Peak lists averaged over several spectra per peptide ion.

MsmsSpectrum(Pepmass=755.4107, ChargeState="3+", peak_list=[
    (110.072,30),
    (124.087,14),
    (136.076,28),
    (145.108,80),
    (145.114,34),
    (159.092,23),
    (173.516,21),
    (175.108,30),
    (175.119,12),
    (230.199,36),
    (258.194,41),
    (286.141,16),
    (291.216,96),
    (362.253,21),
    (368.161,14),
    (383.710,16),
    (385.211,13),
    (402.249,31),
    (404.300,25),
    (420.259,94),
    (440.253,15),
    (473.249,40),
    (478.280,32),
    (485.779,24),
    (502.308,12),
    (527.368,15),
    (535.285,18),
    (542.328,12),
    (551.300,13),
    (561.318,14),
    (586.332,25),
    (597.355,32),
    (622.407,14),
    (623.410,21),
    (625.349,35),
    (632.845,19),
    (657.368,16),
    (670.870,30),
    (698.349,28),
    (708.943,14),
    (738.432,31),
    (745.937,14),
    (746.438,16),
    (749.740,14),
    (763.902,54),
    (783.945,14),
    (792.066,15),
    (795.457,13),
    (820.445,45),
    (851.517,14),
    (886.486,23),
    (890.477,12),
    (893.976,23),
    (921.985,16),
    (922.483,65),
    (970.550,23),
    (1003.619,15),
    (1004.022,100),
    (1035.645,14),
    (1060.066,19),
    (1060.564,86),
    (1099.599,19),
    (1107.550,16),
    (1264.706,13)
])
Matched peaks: 291.216 [y1+] | 420.259 [y2+] | 535.285 [y3+] | 698.349 [y4+] | 970.550 [y5+] | 485.779 [y5++] | 1099.599 [y6+] | 670.870 [y8++] | 763.902 [y10++] | 820.445 [y11++] | 893.976 [y12++] | 922.483 [y13++] | 1004.022 [y14++] | 258.194 [b1+] | 478.280 [b3+] | 625.349 [b4+] | 738.432 [b5+] | 795.457 [b6+] | 783.945 [b11++] | 402.249 [y2-H2O+] | 230.199 [a1+] | 597.355 [a4+] | 749.740 [precursor-NH3+++] | 368.161 [YGF internal] | 551.300 [K[+144.1021]YD internal] | 136.076 [imm. Y] | 145.108 [intact tag]
Peptide call: [+144.1021]-IYGFLGELQEK[+144.1021]YDEK[+144.1021]
Estimated confidence: secure
Close rivals: -
PTMs: an iTRAQ 4-plex tag on the N-terminus, an iTRAQ 4-plex tag on K11 and an iTRAQ 4-plex tag on K15
Elemental formula: C97[13C]9H162N21[15N]3O30
Theoretical neutral mass: 2263.2102 Da
Order taken from the database: L8-Q9

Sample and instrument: The sample was obtained from Plasmodium falciparum. These are HCD spectra.